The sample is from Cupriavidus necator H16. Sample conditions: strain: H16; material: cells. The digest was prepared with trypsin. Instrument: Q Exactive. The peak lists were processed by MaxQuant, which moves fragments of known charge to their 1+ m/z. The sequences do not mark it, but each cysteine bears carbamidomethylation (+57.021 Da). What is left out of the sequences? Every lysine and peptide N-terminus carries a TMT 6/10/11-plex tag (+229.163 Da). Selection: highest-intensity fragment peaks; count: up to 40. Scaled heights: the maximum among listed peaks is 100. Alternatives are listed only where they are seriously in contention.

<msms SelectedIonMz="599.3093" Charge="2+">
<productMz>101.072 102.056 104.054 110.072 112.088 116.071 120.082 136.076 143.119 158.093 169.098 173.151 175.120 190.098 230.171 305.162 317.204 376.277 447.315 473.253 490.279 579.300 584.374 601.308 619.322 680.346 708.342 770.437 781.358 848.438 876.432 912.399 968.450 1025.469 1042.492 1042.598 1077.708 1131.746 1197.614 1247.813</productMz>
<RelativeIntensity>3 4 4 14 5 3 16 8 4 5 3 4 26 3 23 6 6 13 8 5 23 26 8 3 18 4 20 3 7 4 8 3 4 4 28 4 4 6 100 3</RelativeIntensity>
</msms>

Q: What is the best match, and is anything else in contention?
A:
- SFDEPAFR, probability 99%

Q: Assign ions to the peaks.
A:
175.120  y1+ +R
490.279  y4+ +PAF
619.322  y5+ +E
317.204  b1+ +S
579.300  b3+ +FD
708.342  b4+ +E
876.432  b6+ +PA
158.093  y1-NH3+
305.162  y2-NH3+
473.253  y4-NH3+
601.308  y5-H2O+
680.346  a4+
848.438  a6+
1197.614  precursor+
102.056  Imm-E
112.088  Imm-R-NH3
120.082  Imm-F
230.171  cleaved tag

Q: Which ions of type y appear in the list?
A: y1, y4 and y5.

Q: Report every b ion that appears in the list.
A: b1, b3, b4 and b6.

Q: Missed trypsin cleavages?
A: No.

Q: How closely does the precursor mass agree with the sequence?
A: Since the calculated m/z is 599.3087, the error works out to +1.0 ppm.